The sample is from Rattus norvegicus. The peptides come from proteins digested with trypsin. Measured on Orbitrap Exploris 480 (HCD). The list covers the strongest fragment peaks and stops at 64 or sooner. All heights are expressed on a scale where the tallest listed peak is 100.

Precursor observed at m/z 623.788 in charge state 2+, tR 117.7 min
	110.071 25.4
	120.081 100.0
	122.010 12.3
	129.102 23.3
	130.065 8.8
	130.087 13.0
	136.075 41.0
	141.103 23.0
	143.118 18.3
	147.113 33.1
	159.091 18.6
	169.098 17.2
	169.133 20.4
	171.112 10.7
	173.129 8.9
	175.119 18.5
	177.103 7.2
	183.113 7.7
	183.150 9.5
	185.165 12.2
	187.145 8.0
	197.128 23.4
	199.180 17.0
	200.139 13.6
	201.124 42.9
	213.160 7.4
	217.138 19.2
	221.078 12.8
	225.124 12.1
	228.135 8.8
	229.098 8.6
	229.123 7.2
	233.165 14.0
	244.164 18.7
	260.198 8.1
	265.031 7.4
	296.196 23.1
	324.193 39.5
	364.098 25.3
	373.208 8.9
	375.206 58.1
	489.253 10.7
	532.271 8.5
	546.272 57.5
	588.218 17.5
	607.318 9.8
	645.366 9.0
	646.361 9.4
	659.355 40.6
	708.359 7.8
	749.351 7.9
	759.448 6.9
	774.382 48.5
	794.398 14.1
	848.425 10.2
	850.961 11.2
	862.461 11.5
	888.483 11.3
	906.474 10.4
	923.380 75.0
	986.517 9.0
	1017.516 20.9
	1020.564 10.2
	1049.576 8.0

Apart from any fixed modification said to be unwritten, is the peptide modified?
Yes, it carries cyclisation to pyroglutamate on the N-terminus and methylthio (MMTS) blocking on C4.

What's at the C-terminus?
Residue: lysine (K).

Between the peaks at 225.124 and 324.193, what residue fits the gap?
The spacing of 99.069 matches valine (V), whose residue mass is 99.068.

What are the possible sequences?
[Gln->pyro-Glu]-QLVC[Methylthio]DLGNPMK
Confidence: very strong, 99%

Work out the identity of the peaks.
y_1: 147.113
y_3: 375.206
y_4: 489.253
y_5: 546.272
y_6: 659.355
y_7: 774.382
y_8: 923.380
b_2: 225.124
b_3: 324.193
b_5: 588.218
y_1-H2O: 129.102
y_1-NH3: 130.087
a_2: 197.128
a_3: 296.196
internal-VC[Methylthio]D: 364.098